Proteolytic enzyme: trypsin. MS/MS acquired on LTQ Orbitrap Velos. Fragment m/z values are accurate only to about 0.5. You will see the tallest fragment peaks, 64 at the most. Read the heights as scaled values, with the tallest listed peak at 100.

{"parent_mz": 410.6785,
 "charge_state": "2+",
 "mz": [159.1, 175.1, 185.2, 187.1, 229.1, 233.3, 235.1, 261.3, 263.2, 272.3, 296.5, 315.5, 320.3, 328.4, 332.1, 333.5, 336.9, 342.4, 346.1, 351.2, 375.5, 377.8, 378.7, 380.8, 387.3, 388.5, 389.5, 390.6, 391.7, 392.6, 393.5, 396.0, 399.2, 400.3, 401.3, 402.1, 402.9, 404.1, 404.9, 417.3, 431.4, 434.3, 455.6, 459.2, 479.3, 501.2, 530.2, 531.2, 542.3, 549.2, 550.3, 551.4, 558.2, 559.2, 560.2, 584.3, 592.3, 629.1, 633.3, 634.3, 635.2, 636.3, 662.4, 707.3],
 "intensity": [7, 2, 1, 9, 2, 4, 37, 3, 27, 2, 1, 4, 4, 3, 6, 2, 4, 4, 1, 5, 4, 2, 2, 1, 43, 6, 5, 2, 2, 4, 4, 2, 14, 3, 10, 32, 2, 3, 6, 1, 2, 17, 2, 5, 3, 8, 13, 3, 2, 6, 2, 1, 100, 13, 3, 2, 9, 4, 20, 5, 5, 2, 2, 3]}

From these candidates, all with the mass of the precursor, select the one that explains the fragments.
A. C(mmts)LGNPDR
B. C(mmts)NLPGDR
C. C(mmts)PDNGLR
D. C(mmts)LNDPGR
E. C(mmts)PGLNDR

Candidate A.

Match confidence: 90%
Annotation:
y3	387.3
y5	558.2
b2	263.2
b3	320.3
b4	434.3
a2	235.1
p-H2O^2	402.1
y3 isotope	388.5
y5 isotope	559.2